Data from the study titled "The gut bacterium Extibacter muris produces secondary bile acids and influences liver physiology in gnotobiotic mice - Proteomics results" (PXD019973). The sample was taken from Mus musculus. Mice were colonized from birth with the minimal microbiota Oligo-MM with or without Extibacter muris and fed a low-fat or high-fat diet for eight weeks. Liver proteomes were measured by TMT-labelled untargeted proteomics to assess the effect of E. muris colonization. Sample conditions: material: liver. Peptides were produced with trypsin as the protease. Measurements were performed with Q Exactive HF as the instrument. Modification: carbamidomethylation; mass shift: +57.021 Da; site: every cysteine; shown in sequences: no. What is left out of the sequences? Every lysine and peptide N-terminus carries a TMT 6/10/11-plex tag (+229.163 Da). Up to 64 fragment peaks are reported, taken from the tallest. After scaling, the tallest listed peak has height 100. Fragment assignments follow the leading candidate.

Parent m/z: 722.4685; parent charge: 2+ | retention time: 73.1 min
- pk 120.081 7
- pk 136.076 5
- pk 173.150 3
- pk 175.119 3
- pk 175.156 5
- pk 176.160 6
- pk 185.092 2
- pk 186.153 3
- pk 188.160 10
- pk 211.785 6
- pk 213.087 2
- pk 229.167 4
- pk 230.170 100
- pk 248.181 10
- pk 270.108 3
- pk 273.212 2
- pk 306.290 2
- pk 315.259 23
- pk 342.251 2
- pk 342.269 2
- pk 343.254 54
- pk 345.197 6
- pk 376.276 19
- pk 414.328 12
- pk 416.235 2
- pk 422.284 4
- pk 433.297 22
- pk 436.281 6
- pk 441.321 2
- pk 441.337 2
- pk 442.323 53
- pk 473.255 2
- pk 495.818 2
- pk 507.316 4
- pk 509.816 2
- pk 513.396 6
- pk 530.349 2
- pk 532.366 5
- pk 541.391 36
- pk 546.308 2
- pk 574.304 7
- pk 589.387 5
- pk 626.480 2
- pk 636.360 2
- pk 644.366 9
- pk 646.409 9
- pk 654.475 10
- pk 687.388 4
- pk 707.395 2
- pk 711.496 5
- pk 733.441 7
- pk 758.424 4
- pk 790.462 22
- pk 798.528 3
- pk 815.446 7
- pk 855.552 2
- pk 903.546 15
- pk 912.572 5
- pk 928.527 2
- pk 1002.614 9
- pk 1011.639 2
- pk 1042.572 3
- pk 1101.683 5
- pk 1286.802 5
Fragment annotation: 376.28: y1; 433.30: y2; 532.37: y3; 589.39: y4; 646.41: y5; 733.44: y6; 790.46: y7; 903.55: y8; 1002.61: y9; 1101.68: y10; 343.25: b1; 442.32: b2; 541.39: b3; 654.48: b4; 711.50: b5; 798.53: b6; 855.55: b7; 912.57: b8; 1011.64: b9; 315.26: a1; 414.33: a2; 513.40: a3; 626.48: a4; 230.17: whole tag
Likeliest peptide: LVVLGSGGVGK, probability 50%; alternatively LVVIGSGGVGK, probability 50%
These differ only by I and L, which have the same mass.